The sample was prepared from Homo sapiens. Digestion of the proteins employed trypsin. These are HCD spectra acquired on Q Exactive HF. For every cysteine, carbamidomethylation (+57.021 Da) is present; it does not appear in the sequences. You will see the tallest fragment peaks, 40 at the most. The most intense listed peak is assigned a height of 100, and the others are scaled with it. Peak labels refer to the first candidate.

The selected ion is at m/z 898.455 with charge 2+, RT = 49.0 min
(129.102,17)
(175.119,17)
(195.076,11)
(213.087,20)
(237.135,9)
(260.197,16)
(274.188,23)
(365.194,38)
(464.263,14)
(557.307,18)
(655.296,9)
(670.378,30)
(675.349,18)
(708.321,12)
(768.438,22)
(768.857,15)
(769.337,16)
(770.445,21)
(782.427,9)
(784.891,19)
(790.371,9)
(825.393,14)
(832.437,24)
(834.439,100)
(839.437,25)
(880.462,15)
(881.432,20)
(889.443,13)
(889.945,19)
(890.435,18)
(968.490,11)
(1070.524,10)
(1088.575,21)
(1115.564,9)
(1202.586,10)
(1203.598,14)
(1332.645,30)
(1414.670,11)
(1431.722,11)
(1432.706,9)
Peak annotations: y2 = 260.197, y5 = 675.349, y6 = 790.371, y9 = 1088.575, y10 = 1203.598, y11 = 1332.645, y12 = 1431.722, y13++ = 784.891, b3 = 365.194, b4 = 464.263, b6 = 708.321, b13++ = 768.857, b14++ = 825.393, y1-H2O = 129.102, y12-NH3 = 1414.670, precursor-H2O++ = 889.443, precursor-NH3++ = 889.945
Rank 1: LNHVEDGLKDHYDIK
Confidence: 99%
Chemical formula: C79H122N22O26
Explained intensity: 39%
Bonds covered: 9 of 14
Protein: Cullin-associated NEDD8-dissociated protein 1 (CAND1, Q86VP6)
Location: 1106-1120
Protein's organism: Homo sapiens
Measured neutral mass: 1794.895 Da
Order taken from the database: L1-N2, G7-K9, H11-D13